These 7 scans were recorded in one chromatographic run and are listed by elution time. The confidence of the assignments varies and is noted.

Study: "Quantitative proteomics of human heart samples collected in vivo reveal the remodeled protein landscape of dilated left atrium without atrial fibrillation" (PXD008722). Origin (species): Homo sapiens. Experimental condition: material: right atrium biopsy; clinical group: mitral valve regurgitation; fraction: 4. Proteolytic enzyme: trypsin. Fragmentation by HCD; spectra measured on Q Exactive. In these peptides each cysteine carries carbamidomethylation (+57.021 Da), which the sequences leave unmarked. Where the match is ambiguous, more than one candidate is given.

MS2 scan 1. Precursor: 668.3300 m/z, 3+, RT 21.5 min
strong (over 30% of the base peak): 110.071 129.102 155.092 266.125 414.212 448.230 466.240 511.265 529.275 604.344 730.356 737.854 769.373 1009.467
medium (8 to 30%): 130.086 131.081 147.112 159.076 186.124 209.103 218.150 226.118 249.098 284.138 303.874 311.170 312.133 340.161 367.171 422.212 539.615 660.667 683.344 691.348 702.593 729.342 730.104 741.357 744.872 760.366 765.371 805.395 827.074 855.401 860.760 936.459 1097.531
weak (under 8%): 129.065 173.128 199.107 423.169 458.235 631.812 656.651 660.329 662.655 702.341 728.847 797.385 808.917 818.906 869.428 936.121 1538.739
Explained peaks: none
Top candidate: unidentified

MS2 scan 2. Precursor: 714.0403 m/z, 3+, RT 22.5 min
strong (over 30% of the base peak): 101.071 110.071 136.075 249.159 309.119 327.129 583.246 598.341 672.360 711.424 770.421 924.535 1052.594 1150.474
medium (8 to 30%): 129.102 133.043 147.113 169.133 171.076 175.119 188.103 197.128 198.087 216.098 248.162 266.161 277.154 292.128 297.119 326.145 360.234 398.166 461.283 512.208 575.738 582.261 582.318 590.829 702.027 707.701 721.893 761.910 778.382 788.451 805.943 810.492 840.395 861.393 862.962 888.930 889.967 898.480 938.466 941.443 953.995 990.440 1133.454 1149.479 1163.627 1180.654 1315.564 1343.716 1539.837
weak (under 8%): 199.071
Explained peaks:
  101.071 a_1
  110.071 imm H
  136.075 imm Y
  169.133 internal-PV-CO
  175.119 y_1
  188.103 a_2
  197.128 internal-PV
  198.087 b_2-H2O
  199.071 b_2-NH3
  216.098 b_2
  292.128 internal-YQ
  326.145 b_3-H2O
  327.129 b_3-NH3
  360.234 y_3
  398.166 b_4-NH3
  461.283 y_4
  512.208 b_5-NH3
  582.261 b_6-H2O
  582.318 y_10-NH3²⁺
  583.246 b_6-NH3
  590.829 y_10²⁺
  598.341 y_5
  672.360 y_11²⁺
  707.701 precursor-H2O³⁺
  711.424 y_6
  721.893 y_12²⁺
  761.910 y_13-NH3²⁺
  770.421 y_13²⁺
  778.382 b_8-H2O
  805.943 y_14²⁺
  810.492 y_7
  862.962 y_15²⁺
  889.967 y_16-NH3²⁺
  898.480 y_16²⁺
  924.535 y_8
  941.443 b_9-H2O
  953.995 y_17-NH3²⁺
  1052.594 y_9
  1163.627 y_10-NH3
  1180.654 y_10
  1343.716 y_11
  1539.837 y_13
Top candidate: QSQANAPVYQQNVLHTGKR with an M+1 precursor, very high
Share of listed intensity explained: 71%
Source protein: Serine/threonine-protein kinase WNK2 (WNK2, Q9Y3S1)
Order not shown by the fragments: Q1-S2, G17-K18

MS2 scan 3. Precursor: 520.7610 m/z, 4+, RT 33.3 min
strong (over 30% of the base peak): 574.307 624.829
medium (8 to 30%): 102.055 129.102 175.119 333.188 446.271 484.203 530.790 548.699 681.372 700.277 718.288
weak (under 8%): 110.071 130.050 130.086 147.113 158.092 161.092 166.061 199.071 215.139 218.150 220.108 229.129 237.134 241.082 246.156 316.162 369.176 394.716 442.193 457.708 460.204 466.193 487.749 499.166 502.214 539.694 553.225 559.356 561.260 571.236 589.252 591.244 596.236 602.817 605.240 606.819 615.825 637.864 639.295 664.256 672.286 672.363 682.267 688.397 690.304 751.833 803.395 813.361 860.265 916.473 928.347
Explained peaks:
  102.055 a_1
  158.092 y_1-NH3
  175.119 y_1
  215.139 internal-IT
  229.129 y_2-NH3
  241.082 b_2-H2O
  246.156 y_2
  316.162 y_3-NH3
  333.188 y_3
  369.176 b_3-H2O
  446.271 y_4
  457.708 b_8-H2O²⁺
  460.204 internal-EKDS
  484.203 b_4-H2O
  502.214 b_4
  530.790 y_9²⁺
  559.356 y_5
  571.236 b_5-H2O
  574.307 y_10²⁺
  615.825 y_11-H2O²⁺
  624.829 y_11²⁺
  672.363 y_12-H2O²⁺
  681.372 y_12²⁺
  688.397 y_6
  700.277 b_6-H2O
  718.288 b_6
  751.833 b_13-H2O²⁺
  813.361 b_7-H2O
Top candidate: EEKDSEITSTRDELLSAR with an M+1 precursor, very high
Share of listed intensity explained: 71%
Source protein: Sarcolemmal membrane-associated protein (SLMAP, Q14BN4)
Order not shown by the fragments: E1-D4, S5-E6, T10-D12

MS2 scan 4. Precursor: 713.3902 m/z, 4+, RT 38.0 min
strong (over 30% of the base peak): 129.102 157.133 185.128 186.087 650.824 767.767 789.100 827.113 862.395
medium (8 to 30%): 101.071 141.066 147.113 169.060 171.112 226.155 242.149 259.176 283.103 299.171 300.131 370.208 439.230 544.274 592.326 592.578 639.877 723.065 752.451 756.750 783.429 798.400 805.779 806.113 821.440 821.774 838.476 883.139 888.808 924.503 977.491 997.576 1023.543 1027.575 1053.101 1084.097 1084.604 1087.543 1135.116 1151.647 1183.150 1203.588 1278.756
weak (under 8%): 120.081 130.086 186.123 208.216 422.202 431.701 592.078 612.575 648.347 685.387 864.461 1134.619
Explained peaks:
  101.071 imm Q
  129.102 y_1-H2O
  130.086 y_1-NH3
  147.113 y_1
  157.133 a_2
  171.112 internal-LG
  185.128 b_2
  186.087 internal-GQ
  186.123 internal-GK
  226.155 internal-KP
  242.149 b_3
  299.171 internal-LGQ
  300.131 internal-GQN
  370.208 b_4
  431.701 y_7²⁺
  544.274 y_9²⁺
  723.065 y_19³⁺
  756.750 y_20³⁺
  789.100 y_21³⁺
  798.400 y_7-CH4SO
  827.113 y_22³⁺
  862.395 y_7
  888.808 y_24³⁺
  1023.543 y_9-CH4SO
  1084.097 y_19²⁺
  1084.604 y_19²⁺+i
  1087.543 y_9
  1134.619 y_20²⁺
  1135.116 y_20²⁺+i
  1151.647 y_10-CH4SO
  1183.150 y_21²⁺
Top candidate: ALGQNPTNAEVLRVLGKPKPEEM[Oxidation]NVK with an M+2 precursor, high
Share of listed intensity explained: 61%
Source protein: Myosin light chain 4 (MYL4, P12829)
Order not shown by the fragments: A1-L2, N8-K17, P18-K19, P20-V25

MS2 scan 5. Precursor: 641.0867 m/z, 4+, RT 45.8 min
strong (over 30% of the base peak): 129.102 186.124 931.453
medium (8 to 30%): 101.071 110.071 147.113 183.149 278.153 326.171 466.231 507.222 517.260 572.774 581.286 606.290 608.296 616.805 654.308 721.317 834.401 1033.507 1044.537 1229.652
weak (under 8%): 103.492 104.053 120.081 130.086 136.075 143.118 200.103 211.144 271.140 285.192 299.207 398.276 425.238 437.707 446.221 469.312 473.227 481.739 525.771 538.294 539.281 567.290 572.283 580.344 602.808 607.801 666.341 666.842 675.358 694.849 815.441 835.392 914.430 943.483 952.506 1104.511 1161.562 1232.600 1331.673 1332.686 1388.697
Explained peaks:
  101.071 imm Q
  104.053 imm M
  110.071 imm H
  120.081 imm F
  129.102 y_1-H2O
  130.086 y_1-NH3
  136.075 imm Y
  147.113 y_1
  186.124 internal-GK
  200.103 internal-AQ
  211.144 b_2-NH3
  271.140 internal-AAQ
  278.153 y_2
  285.192 internal-VGK
  299.207 internal-GKI
  326.171 internal-PLD
  398.276 internal-VGKI
  425.238 internal-PLDV
  437.707 b_7-NH3²⁺
  446.221 b_7²⁺
  466.231 y_8²⁺
  473.227 b_8-NH3²⁺
  481.739 b_8²⁺
  507.222 y_4
  517.260 b_9²⁺
  539.281 internal-PLDVN
  572.283 b_10-H2O²⁺
  572.774 b_10-NH3²⁺
  581.286 b_10²⁺
  606.290 y_5
  607.801 b_11-H2O²⁺
  608.296 b_11-NH3²⁺
  616.805 b_11²⁺
  654.308 internal-PLDVND
  666.341 b_12²⁺
  666.842 b_12²⁺+i
  675.358 b_5
  694.849 b_13²⁺
  721.317 y_6
  815.441 b_15²⁺
  834.401 y_7
  914.430 y_8-NH3
  931.453 y_8
  943.483 y_18²⁺
  1033.507 b_9
  1044.537 y_9
  1161.562 b_10
  1229.652 y_11
  1232.600 b_11
  1331.673 b_12
  1332.686 b_12+i
  1388.697 b_13
Top candidate: KVYFHTDAAQAVGKIPLDVNDMK with an M+1 precursor, very high
Share of listed intensity explained: 90%
Source protein: Cysteine desulfurase (NFS1, Q9Y697)
Order not shown by the fragments: K1-H5, T6-D7, N20-D21

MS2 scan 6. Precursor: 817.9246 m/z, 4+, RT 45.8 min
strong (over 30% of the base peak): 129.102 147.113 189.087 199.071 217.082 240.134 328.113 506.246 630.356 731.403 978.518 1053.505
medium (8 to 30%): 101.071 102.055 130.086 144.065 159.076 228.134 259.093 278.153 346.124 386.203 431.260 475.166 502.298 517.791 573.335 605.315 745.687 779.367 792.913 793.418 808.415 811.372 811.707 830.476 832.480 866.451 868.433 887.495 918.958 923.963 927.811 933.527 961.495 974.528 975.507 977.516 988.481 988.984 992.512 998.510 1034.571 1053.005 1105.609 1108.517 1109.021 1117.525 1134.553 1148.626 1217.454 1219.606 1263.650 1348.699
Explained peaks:
  101.071 imm Q
  129.102 y_1-H2O
  130.086 y_1-NH3
  147.113 y_1
  159.076 b_2
  240.134 b_3-H2O
  386.203 b_4
  431.260 y_4
  502.298 y_5
  573.335 y_6
  630.356 y_7
  731.403 y_8
  830.476 y_9
  868.433 y_18²⁺
  887.495 y_10
  918.958 y_19²⁺
  927.811 y_28³⁺
  961.495 y_29³⁺
  974.528 y_11
  975.507 y_20²⁺
  1117.525 y_12-NH3
  1134.553 y_12
  1219.606 b_12
Top candidate: GTVQTSVDTTKTVLTGTKDTVCSGVTGAANVAK with an M+1 precursor, very high
Share of listed intensity explained: 42%
Source protein: Perilipin-4 (PLIN4, Q96Q06)
Order not shown by the fragments: G1-T2, V3-Q4, S6-T12, G16-V21, N30-A32

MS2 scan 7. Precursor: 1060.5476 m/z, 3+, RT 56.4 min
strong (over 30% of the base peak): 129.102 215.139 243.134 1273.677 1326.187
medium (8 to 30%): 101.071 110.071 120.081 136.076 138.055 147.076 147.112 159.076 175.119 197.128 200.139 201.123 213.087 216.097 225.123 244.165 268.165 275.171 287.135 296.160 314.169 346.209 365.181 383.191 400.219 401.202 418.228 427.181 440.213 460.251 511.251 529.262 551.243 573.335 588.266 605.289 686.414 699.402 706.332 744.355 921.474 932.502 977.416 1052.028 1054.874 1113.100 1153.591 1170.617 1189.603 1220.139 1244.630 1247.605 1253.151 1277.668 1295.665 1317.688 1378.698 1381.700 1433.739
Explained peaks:
  101.071 imm Q
  120.081 imm F
  147.076 y_1
  159.076 internal-AS
  200.139 internal-AK
  201.123 internal-SL
  213.087 internal-PD
  215.139 a_2
  216.097 internal-SQ
  225.123 b_2-H2O
  243.134 b_2
  275.171 y_2
  287.135 internal-ASQ
  296.160 b_3-H2O
  314.169 b_3
  346.209 y_3
  383.191 b_4-H2O
  400.219 internal-LASQ
  401.202 b_4
  440.213 internal-QPDV
  460.251 y_4
  511.251 b_5-H2O
  529.262 b_5
  573.335 y_5
  588.266 internal-PEFVD
  686.414 y_6
  977.416 b_9
  1054.874 precursor-NH3³⁺
  1170.617 y_22²⁺
  1220.139 y_23²⁺
  1247.605 b_24²⁺
  1273.677 y_11
  1277.668 y_24²⁺
  1317.688 y_25-NH3²⁺
  1326.187 y_25²⁺
  1381.700 y_26-NH3²⁺
  1433.739 y_27²⁺
Top candidate: ELASQPDVDGFLVGGASLKPEFVDIINAKQ with a sodium ion in place of a proton (+21.982 Da) (unlocalised), high
Source protein: Triosephosphate isomerase (TPI1, P60174)